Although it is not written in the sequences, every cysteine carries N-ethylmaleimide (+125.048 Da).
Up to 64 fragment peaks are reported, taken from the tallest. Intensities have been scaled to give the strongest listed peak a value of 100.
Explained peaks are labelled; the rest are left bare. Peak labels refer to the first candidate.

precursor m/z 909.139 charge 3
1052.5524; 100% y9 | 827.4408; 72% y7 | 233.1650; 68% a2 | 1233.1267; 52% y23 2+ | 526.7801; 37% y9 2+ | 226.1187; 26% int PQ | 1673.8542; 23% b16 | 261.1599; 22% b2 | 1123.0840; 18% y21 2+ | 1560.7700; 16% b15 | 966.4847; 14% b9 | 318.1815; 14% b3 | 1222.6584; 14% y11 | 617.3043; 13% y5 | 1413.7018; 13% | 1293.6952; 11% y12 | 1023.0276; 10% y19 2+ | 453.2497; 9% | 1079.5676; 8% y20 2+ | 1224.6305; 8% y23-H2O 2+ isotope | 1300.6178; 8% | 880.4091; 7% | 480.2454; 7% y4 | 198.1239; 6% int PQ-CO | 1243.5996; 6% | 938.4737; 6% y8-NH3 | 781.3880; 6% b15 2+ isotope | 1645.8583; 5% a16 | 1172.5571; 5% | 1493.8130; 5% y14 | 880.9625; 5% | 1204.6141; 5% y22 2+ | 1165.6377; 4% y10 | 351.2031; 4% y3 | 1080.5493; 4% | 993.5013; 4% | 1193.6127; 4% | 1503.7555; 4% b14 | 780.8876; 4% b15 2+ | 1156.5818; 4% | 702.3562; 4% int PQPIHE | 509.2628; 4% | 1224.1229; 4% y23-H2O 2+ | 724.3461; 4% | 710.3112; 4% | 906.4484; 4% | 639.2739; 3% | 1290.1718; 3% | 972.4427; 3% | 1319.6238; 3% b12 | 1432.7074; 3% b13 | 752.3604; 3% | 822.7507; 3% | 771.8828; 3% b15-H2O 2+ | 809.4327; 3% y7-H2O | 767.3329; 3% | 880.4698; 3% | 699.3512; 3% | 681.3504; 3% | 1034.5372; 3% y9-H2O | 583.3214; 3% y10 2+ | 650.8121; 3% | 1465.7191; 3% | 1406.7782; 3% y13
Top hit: FIGYSLIGDHESLAGLPQPIHEGFK (confidence 99%)
Modifications: none; Calculated monoisotopic mass: 2724.3912 Da; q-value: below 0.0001; From protein: AT25231p (Strip, Q8IRD5); Residues: 466-490; Taxon: Drosophila melanogaster

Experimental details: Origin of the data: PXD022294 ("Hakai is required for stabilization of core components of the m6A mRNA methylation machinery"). Source organism: Drosophila melanogaster. Sample details: strain: S2R+; material: cells; genotype: control knockdown (lacZ dsRNA). Proteolysis: trypsin. Fragment spectra were generated by HCD and measured on Q Exactive Plus.